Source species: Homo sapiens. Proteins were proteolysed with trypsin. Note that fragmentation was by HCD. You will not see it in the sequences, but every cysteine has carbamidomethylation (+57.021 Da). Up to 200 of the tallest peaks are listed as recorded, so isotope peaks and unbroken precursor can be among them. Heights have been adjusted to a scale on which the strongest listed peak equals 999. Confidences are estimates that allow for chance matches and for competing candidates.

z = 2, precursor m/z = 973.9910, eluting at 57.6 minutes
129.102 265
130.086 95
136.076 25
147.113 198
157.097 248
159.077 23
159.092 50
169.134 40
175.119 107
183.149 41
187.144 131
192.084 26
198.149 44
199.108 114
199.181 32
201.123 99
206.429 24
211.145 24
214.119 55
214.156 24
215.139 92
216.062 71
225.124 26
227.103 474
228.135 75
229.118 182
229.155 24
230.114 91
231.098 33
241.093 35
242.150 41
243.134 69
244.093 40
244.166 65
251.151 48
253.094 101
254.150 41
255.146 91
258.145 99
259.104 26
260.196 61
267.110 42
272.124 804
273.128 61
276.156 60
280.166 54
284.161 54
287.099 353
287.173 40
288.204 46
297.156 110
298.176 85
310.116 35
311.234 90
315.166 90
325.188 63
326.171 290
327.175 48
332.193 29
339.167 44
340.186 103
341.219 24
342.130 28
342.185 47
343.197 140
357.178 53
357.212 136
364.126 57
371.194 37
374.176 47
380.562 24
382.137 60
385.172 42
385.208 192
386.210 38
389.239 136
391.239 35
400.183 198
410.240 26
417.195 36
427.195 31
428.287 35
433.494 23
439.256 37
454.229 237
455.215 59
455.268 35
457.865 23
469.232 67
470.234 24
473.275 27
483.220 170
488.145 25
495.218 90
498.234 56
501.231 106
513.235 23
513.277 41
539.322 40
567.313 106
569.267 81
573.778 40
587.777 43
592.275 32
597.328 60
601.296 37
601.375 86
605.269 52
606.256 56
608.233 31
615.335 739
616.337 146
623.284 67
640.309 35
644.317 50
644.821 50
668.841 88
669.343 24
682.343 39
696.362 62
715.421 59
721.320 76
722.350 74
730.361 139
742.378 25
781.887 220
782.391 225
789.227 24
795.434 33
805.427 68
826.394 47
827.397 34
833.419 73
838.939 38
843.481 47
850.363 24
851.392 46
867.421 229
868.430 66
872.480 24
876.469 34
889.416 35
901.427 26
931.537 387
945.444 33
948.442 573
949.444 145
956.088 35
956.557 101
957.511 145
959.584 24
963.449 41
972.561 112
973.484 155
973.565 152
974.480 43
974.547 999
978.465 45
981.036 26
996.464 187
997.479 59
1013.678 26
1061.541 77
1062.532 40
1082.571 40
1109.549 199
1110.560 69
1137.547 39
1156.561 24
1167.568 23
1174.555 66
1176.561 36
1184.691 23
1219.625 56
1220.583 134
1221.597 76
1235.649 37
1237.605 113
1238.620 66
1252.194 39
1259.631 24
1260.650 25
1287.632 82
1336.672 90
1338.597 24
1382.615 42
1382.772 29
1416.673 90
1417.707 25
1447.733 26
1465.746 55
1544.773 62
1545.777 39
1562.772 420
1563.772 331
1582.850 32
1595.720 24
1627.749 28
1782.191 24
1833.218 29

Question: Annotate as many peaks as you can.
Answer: 129.102 -> a1; 130.086 -> y1-NH3; 147.113 -> y1; 157.097 -> b1; 258.145 -> y2-H2O; 272.124 -> b2; 273.128 -> b2 iso1; 276.156 -> y2; 326.171 -> internal DLP; 327.175 -> internal DLP iso1; 339.167 -> internal EVQ-H2O; 340.186 -> internal LPE; 341.219 -> internal VQI; 342.130 -> internal DPE; 357.178 -> internal EVQ; 357.212 -> a3; 364.126 -> internal EHD-H2O; 371.194 -> internal QIE; 382.137 -> internal EHD; 385.208 -> b3; 386.210 -> b3 iso1; 389.239 -> y3; 439.256 -> internal LPEV; 454.229 -> internal PEVQ; 455.215 -> internal DLPE; 469.232 -> internal PELE; 470.234 -> internal PELE iso1; 495.218 -> internal IEHD; 567.313 -> internal PEVQI; 597.328 -> y5-H2O; 615.335 -> y5; 616.337 -> y5 iso1; 668.841 -> y11^2; 669.343 -> y11^2 iso1; 730.361 -> y6; 781.887 -> y13^2; 782.391 -> y13^2 iso1; 867.421 -> y7; 868.430 -> y7 iso1; 996.464 -> y8; 1109.549 -> y9; 1110.560 -> y9 iso1; 1220.583 -> y10-NH3; 1221.597 -> y10-NH3 iso1; 1237.605 -> y10; 1336.672 -> y11; 1544.773 -> y13-H2O; 1545.777 -> y13-H2O iso1; 1562.772 -> y13; 1563.772 -> y13 iso1

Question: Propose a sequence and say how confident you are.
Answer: [Carbamyl]-IDLPEVQIEHDPELEK
ID confidence: 0.99